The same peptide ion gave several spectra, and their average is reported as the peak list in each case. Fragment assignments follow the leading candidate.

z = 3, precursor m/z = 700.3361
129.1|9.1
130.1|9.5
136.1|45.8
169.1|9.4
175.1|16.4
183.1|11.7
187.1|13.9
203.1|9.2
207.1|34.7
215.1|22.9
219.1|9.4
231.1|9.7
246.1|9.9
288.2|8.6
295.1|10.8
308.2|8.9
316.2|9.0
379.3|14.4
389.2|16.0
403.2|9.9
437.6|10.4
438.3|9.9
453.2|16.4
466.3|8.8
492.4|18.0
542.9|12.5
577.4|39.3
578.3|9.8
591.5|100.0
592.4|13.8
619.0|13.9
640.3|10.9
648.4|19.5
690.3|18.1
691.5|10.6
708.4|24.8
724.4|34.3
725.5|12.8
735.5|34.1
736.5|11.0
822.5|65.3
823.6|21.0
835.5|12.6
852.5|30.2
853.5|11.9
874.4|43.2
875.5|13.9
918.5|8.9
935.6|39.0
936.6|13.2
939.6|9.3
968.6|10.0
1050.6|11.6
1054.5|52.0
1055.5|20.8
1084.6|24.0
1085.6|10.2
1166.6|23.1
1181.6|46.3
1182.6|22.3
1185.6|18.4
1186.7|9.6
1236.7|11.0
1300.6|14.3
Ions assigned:
mz,ion
175.1,y3^2+
640.3,y6
874.4,y8
1084.6,y10
542.9,y10^2+
1181.6,y11
591.5,y11^2+
295.1,b2
453.2,b4
708.4,b7
918.5,b9
129.1,y1-18
130.1,y1-17
690.3,b7-18
691.5,b7-18 iso1
875.5,y8 iso1
1085.6,y10 iso1
1182.6,y11 iso1
Likeliest peptide: M[+15.9949]M[+15.9949]GTPSAPLPPLPHGSFSDK
Match confidence: probable, 90%
Modifications: oxidation on M1 and oxidation on M2
Share of listed intensity explained: 32%
Bonds covered: 8 of 19
Order not fixed by the main ion series: G3-T4, P5-A7, P8-L9, P11-L12, P13-H14, G15-F17, S18-K20

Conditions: The sample is from Zea mays. Fragmented by HCD. MS2 resolution: low (0.5 m/z tolerance).